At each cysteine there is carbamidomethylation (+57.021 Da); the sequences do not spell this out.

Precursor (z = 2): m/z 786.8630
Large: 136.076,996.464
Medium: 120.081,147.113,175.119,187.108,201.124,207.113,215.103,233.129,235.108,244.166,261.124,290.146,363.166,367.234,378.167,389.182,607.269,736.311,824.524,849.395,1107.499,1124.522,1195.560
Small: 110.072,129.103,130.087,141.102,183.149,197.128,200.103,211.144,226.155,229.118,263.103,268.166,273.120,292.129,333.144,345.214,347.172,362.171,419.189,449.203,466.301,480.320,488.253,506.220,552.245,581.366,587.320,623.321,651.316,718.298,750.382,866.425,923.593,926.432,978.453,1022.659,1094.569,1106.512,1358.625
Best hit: DVYAQFLETSEDR 0.99
PTMs: none; Molecular formula: C68H101N17O26; Calculated mass: 1571.7104 Da; Mass error: +0.7 ppm; Matched intensity: 67%; Bond coverage: 11 of 12; Order not fixed by the main ion series: D1-V2
Ions assigned: 136.08 -> Imm-Y, 996.46 -> y8, 187.11 -> a2, 849.40 -> y7, 175.12 -> y1, 215.10 -> b2, 120.08 -> Imm-F, 736.31 -> y6, 607.27 -> y5, 378.17 -> b3, 1195.56 -> y10, 1124.52 -> y9, 235.11 -> int. YA, 290.15 -> y2, 1107.50 -> y9-NH3, 207.11 -> int. YA-CO, 363.17 -> int. YAQ, 506.22 -> y4, 200.10 -> int. AQ, 1106.51 -> y9-H2O, 449.20 -> b4, 1358.63 -> y11, 718.30 -> y6-H2O, 978.45 -> y8-H2O, 273.12 -> y2-NH3, 419.19 -> y3, 347.17 -> int. AQF

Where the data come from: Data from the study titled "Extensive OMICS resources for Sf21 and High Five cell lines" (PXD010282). The study covers Spodoptera frugiperda and Trichoplusia ni. The sample: strain: Sf21; material: cells; extract: tryptic peptides, high pH reversed-phase prefractionated; method: MaxQuant Andromeda peak list, HCD FTMS. The enzyme used for digestion was trypsin. The peak lists were processed by MaxQuant, which moves fragments of known charge to their 1+ m/z.